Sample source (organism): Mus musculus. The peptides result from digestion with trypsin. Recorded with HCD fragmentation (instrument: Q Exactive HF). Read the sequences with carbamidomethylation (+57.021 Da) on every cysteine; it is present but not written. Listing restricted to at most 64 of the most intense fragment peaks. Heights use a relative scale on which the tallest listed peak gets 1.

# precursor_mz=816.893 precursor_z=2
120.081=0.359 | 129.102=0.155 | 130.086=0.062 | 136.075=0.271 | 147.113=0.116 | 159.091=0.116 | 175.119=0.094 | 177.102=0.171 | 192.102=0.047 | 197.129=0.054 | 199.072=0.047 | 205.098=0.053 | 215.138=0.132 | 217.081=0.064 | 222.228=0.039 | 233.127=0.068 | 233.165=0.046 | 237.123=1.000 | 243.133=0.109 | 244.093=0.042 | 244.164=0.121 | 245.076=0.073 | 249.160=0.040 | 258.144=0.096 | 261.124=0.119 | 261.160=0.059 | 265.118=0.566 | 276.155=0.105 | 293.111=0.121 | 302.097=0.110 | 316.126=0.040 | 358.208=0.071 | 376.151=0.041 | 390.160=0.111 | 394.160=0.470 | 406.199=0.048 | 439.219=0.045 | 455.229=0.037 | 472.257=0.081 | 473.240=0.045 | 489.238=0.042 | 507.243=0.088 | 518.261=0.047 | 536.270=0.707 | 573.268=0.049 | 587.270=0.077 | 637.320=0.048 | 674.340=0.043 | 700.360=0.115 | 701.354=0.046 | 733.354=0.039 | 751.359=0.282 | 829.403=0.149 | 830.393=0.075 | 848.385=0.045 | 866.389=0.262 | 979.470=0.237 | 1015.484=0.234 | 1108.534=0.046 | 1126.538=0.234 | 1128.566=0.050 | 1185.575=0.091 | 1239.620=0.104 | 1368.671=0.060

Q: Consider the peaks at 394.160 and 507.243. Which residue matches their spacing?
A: A difference of 113.083 is observed; it matches leucine or isoleucine (L/I), residue mass 113.084.

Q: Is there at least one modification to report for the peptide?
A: Yes: deamidation on N7.

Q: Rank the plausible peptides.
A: TYELFLN[Deamidated]GGTPYEK (confidence 0.99)

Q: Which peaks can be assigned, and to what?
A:
- y1 +K, 147.113
- y2 +E, 276.155
- y3 +Y, 439.219
- y4 +P, 536.270
- y5 +T, 637.320
- y7 +GG, 751.359
- y8 +N[Deamidated], 866.389
- y9 +L, 979.470
- y10 +F, 1126.538
- y11 +L, 1239.620
- y12 +E, 1368.671
- b2 +TY, 265.118
- b3 +E, 394.160
- b4 +L, 507.243
- y1-18, 129.102
- y1-17, 130.086
- y2-18, 258.144
- y4-18, 518.261
- y7-18, 733.354
- y10-18, 1108.534
- b3-18, 376.151
- b4-18, 489.238
- a2, 237.123
- int(EL-28), 215.138
- int(PY-28), 233.127
- int(LF-28), 233.165
- int(EL), 243.133
- int(PY), 261.124
- int(LF), 261.160
- int(YE), 293.111
- int(YEL), 406.199
- F immonium, 120.081
- Y immonium, 136.075